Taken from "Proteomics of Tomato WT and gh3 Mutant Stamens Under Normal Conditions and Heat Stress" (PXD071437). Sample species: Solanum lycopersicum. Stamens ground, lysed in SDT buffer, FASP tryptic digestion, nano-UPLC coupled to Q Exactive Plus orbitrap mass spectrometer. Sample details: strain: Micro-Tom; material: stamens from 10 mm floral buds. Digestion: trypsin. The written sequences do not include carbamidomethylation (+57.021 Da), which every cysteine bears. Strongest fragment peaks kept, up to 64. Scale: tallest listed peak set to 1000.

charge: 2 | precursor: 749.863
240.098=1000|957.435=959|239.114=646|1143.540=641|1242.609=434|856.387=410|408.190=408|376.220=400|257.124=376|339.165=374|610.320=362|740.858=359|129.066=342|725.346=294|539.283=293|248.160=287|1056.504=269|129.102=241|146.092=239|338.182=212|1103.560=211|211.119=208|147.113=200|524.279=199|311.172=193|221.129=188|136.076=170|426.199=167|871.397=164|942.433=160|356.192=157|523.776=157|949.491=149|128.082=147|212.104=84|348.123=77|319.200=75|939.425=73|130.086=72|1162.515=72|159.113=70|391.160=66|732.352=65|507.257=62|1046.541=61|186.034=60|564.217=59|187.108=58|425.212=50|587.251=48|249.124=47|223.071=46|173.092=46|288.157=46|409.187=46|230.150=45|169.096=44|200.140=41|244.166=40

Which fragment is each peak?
{"147.11": "y1", "248.16": "y2", "319.20": "y3", "376.22": "y4", "539.28": "y5", "610.32": "y6", "725.35": "y7", "856.39": "y8", "957.44": "y9", "1056.50": "y10", "1143.54": "y11", "1242.61": "y12", "257.12": "b2", "356.19": "b3", "129.10": "y1-H2O", "130.09": "y1-NH3", "230.15": "y2-H2O", "939.43": "y9-H2O", "239.11": "b2-H2O", "240.10": "b2-NH3", "338.18": "b3-H2O", "339.17": "b3-NH3", "425.21": "b4-H2O", "426.20": "b4-NH3", "524.28": "b5-H2O", "871.40": "b8-H2O", "942.43": "b9-H2O", "1162.52": "b11-H2O", "740.86": "precursor-H2O 2+", "129.07": "internal-GA", "159.11": "internal-VS-CO", "169.10": "internal-VS-H2O", "173.09": "internal-AT", "187.11": "internal-VS", "288.16": "internal-SVT", "348.12": "internal-TMD", "136.08": "Imm-Y"}

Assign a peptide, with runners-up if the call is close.
QQVSVTMDAYGATK
Posterior probability: 0.99

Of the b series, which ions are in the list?
b2 and b3.